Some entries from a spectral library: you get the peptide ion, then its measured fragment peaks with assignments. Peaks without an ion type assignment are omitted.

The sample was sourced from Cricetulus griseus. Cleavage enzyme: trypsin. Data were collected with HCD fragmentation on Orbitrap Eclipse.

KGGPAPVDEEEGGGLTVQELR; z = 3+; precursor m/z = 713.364
173.129	25	TV-CO internal
175.119	47	y1+
201.124	17	TV internal
215.139	20	LT internal
411.236	25	b5+
545.306	43	y4+
607.357	19	b7+
644.374	39	y5+
722.383	17	b8+
745.422	100	y6+
851.424	21	b9+
858.507	19	y7+
915.526	17	y8+
972.549	20	y9+
980.470	27	b10+
1029.570	55	y10+
1109.518	17	b11+
1280.576	30	b14+
Estimated confidence: 99%

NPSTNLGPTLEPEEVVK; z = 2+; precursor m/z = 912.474
212.103	20	b2+
281.125	9	b3-H2O+
356.146	12	EPE internal
382.173	13	b4-H2O+
400.184	8	b4+
455.216	9	PEEV internal
496.216	9	b5-H2O+
497.201	10	b5-NH3+
514.227	9	b5+
599.317	9	y11++
610.285	15	b6-NH3+
627.311	20	b6+
667.307	8	b7-NH3+
684.333	8	b7+
700.390	57	y6+
829.432	15	y7+
855.455	10	y16++
903.966	7	prec-NH3++
942.516	8	y8+
1140.613	63	y10+
1197.638	100	y11+
1310.723	22	y12+
1424.766	18	y13+
1525.812	13	y14+
Estimated confidence: 99%

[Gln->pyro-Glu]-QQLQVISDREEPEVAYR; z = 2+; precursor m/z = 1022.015
175.119	35	y1+
240.098	8	b2+
242.150	15	QL internal
321.156	14	y2-NH3+
325.188	8	a3+
353.183	22	b3+
370.209	9	QLQ internal
392.194	9	y3-NH3+
409.220	8	y3+
481.241	35	b4+
508.289	33	y4+
574.790	100	y9++
580.310	29	b5+
734.384	67	y6+
863.427	14	y7+
992.473	10	y8+
1013.007	21	prec-H2O++
1013.506	49	prec-NH3++
1180.595	10	b10+
1281.643	12	a11+
1309.638	46	b11+
1333.601	26	y11-NH3+
1446.686	19	y12-NH3+
1535.732	26	b13+
1634.803	9	b14+
1705.840	9	b15+
1706.840	11	b15+ isotope
1840.905	9	a16+
1868.900	13	b16+
1869.903	17	b16+ isotope
Estimated confidence: 99%